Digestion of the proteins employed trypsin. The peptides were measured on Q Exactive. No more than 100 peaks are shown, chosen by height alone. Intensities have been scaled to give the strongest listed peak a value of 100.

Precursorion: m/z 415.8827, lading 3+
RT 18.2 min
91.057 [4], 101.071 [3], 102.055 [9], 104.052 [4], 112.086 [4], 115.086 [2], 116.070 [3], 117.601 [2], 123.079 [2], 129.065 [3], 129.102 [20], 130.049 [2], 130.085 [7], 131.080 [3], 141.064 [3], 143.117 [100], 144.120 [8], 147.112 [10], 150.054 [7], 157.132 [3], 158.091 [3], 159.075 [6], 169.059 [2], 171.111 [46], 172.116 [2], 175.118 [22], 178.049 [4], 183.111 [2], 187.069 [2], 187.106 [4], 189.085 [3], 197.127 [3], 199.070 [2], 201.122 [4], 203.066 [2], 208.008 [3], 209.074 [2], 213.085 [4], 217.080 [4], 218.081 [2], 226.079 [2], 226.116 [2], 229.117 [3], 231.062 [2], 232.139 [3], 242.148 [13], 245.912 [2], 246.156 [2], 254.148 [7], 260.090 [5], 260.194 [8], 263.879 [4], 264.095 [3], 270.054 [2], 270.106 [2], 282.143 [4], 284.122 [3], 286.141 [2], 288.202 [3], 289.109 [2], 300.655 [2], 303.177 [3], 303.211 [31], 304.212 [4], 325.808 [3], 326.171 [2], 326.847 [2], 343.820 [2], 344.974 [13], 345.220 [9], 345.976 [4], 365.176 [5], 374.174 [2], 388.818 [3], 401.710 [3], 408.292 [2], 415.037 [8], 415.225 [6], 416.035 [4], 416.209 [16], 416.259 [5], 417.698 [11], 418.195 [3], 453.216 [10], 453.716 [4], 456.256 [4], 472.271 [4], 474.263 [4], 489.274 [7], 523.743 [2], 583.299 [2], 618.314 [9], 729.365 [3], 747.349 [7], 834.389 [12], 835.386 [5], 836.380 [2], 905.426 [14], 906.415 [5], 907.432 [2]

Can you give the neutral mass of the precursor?
1244.626 Da, i.e. (m/z − 1.00728) × 3.

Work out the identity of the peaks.
m/z 102.055: immonium E
m/z 112.086: immonium R-NH3
m/z 131.080: int AS-CO
m/z 141.064: int AS-H2O
m/z 143.117: a2
m/z 144.120: a2+i
m/z 158.091: y1-NH3
m/z 159.075: int AS
m/z 171.111: b2
m/z 172.116: b2+i
m/z 175.118: y1
m/z 187.069: int AD
m/z 189.085: int SE-CO
m/z 199.070: int SE-H2O
m/z 217.080: int SE
m/z 242.148: b3
m/z 300.655: y5-H2O^2
m/z 303.211: y2
m/z 304.212: y2+i
m/z 365.176: y6-H2O^2
m/z 417.698: y7^2
m/z 453.216: y8^2
m/z 453.716: y8^2+i
m/z 489.274: y4
m/z 618.314: y5
m/z 834.389: y7
m/z 835.386: y7+i
m/z 905.426: y8

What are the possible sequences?
- GLAVASEEADKR (confident)

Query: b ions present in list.
b2 and b3.

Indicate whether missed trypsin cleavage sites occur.
Number missed: 1, directly after K11.